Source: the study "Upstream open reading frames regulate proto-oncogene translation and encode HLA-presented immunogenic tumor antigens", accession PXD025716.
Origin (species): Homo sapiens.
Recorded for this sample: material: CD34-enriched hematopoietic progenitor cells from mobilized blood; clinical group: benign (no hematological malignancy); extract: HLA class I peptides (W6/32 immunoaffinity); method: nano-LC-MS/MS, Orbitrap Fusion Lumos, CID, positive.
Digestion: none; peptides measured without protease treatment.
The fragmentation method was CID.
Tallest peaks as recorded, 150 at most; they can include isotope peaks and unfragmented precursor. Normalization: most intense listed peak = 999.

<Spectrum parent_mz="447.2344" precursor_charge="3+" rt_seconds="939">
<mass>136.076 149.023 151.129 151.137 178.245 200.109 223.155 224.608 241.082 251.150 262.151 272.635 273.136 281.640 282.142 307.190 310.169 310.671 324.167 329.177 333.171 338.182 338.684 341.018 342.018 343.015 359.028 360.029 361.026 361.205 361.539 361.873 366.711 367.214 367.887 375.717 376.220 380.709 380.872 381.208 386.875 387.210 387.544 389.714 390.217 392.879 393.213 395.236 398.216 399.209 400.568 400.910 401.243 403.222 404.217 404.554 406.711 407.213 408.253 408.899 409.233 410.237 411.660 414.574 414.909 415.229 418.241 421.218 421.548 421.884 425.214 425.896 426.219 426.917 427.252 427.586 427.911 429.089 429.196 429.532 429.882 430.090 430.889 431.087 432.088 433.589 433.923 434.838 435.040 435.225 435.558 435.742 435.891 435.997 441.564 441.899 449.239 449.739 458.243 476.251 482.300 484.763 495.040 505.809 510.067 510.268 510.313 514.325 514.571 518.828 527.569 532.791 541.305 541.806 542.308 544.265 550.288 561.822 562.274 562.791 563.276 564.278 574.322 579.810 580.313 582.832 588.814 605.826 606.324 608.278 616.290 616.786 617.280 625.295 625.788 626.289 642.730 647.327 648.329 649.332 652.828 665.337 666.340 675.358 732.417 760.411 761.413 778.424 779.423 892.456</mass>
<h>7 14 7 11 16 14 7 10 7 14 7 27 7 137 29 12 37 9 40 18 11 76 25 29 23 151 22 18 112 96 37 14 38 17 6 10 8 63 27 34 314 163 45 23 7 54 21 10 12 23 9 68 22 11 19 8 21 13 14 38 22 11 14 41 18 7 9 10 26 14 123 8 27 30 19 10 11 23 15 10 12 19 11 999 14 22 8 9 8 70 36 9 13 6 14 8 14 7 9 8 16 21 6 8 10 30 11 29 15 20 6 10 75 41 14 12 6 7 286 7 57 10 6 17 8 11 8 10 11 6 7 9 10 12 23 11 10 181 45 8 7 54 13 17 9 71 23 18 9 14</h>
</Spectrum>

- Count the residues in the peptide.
  Peptide length = 10 residues.

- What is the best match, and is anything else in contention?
  EELRHIHSRY - 0.99

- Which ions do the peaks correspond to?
  136.076 is imm(Y) | 241.082 is b(2)-H2O | 272.635 is y(4)-H2O(2+) | 273.136 is y(4)-H2O(2+)+i | 281.640 is y(4)(2+) | 282.142 is y(4)(2+)+i | 324.167 is b(5)-H2O(2+) | 329.177 is y(5)-H2O(2+) | 333.171 is b(5)(2+) | 338.182 is y(2) | 361.205 is y(8)(3+) | 361.539 is y(8)(3+)+i | 361.873 is y(8)(3+)+2i | 380.709 is b(6)-H2O(2+) | 381.208 is b(6)-H2O(2+)+i | 389.714 is b(6)(2+) | 390.217 is b(6)(2+)+i | 404.217 is y(9)(3+) | 404.554 is y(9)(3+)+i | 406.711 is y(6)(2+) | 407.213 is y(6)(2+)+i | 425.214 is y(3) | 426.219 is y(3)+i | 449.239 is b(7)-H2O(2+) | 449.739 is b(7)-H2O(2+)+i | 458.243 is b(7)(2+) | 476.251 is y(7)-NH3(2+) | 484.763 is y(7)(2+) | 510.268 is b(4)-H2O | 532.791 is y(8)-NH3(2+) | 541.305 is y(8)(2+) | 541.806 is y(8)(2+)+i | 542.308 is y(8)(2+)+2i | 544.265 is y(4)-H2O | 562.274 is y(4) | 563.276 is y(4)+i | 564.278 is y(4)+2i | 579.810 is b(9)(2+) | 580.313 is b(9)(2+)+i | 605.826 is y(9)(2+) | 606.324 is y(9)(2+)+i | 647.327 is b(5)-H2O | 648.329 is b(5)-H2O+i | 649.332 is b(5)-H2O+2i | 665.337 is b(5) | 666.340 is b(5)+i | 675.358 is y(5) | 760.411 is b(6)-H2O | 761.413 is b(6)-H2O+i | 778.424 is b(6) | 779.423 is b(6)+i